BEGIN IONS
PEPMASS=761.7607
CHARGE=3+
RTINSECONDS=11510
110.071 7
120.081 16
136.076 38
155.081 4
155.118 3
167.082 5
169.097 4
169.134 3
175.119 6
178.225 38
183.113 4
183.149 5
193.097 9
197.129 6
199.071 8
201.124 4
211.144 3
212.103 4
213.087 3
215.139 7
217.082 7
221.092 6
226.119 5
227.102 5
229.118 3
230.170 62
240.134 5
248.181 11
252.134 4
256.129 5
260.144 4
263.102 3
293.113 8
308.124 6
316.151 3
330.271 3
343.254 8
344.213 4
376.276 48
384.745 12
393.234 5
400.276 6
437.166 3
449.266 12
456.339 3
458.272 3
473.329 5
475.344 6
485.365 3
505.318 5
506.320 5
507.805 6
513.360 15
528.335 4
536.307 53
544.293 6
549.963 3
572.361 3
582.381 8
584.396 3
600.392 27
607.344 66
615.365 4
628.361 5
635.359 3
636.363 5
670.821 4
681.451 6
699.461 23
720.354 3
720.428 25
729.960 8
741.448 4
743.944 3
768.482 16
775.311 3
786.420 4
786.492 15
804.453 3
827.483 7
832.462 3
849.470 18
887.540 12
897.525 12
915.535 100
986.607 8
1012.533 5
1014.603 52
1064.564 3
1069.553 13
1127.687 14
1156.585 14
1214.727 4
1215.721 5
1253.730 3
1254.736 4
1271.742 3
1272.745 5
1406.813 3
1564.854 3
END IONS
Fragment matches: 376.276 = y1; 536.307 = y2; 607.344 = y3; 720.428 = y4; 849.470 = y5; 1012.533 = y6; 1069.553 = y7; 1156.585 = y8; 343.254 = b1; 400.276 = b2; 513.360 = b3; 600.392 = b4; 699.461 = b5; 786.492 = b6; 915.535 = b7; 1014.603 = b8; 1127.687 = b9; 1214.727 = b10; 1271.742 = b11; 260.144 = y2-NH3++; 582.381 = b4-H2O; 681.451 = b5-H2O; 768.482 = b6-H2O; 897.525 = b7-H2O; 1253.730 = b11-H2O; 485.365 = a3; 887.540 = a7; 986.607 = a8; 183.113 = int(LS-H2O); 193.097 = int(GY-CO); 199.071 = int(SE-H2O); 201.124 = int(LS); 217.082 = int(SE); 221.092 = int(GY); 229.118 = int(EV); 293.113 = int(YE); 308.124 = int(SGY); 316.151 = int(VSE); 437.166 = int(SGYE); 136.076 = imm(Y); 230.170 = whole tag; 1215.721 = b10 iso1; 1254.736 = b11-H2O iso1; 1272.745 = b11 iso1
Interpretation: (+229.16)-IGLSVSEVISGYEIAC(+57.02)K(+229.16) (confidence 99%)
Modifications: a TMT 6/10/11-plex tag on the N-terminus, carbamidomethylation on C16 and a TMT 6/10/11-plex tag on K17
Calculated mass: 2282.2598 Da
Precursor mass error: +0.2 ppm
Cleavages seen: 16 of 16
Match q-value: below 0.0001
Neutral mass: 2282.260 Da

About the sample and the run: Sample species: Mus musculus. Lysis, trypsin digestion, TMT labelling, pooling, Fe-NTA phosphopeptide enrichment; nanoLC C18 180 min gradient on Orbitrap Fusion Lumos, DDA with HCD MS2 in Orbitrap. Sample details: strain: mouse embryonic fibroblasts; material: cells; medium: 25 mM glucose medium; extract: Fe-NTA phosphopeptide enrichment; mixed genotypes: IRE1 knockout and IRE1 knockout with IRE1-HA re-expression. Proteins were digested with trypsin. Instrument used: Orbitrap Fusion Lumos. Fragmentation used: HCD.